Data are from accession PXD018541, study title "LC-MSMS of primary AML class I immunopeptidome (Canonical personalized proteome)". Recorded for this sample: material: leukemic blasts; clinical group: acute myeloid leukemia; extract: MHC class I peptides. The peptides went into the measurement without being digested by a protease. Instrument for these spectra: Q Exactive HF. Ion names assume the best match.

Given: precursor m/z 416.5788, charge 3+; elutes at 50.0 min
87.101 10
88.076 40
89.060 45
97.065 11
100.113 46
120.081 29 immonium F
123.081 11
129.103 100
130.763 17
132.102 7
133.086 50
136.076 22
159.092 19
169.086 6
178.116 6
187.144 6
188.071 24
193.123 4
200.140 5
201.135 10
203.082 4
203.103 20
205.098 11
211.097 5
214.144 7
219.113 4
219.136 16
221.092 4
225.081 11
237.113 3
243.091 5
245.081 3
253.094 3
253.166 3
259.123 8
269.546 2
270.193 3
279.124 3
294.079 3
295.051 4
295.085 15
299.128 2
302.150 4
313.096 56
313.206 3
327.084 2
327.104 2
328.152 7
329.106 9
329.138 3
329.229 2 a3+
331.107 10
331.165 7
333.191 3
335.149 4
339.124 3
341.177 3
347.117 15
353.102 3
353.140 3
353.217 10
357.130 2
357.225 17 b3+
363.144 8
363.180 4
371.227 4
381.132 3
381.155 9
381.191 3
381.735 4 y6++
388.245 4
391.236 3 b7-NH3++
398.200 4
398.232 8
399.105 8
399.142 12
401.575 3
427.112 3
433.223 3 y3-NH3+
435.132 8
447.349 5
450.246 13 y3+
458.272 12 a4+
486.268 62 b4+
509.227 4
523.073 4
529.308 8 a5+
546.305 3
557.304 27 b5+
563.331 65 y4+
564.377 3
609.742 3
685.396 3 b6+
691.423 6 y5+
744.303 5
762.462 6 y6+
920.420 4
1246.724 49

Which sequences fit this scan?
RSIEAKLRQF - confident

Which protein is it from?
Protein MTSS 1 (MTSS1, O43312), residues 87 to 96.

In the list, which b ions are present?
b3, b4, b5 and b6.

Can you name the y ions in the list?
y3, y4, y5 and y6.

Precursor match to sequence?
The calculated m/z comes out at 416.5788, for an error of 0.0 ppm.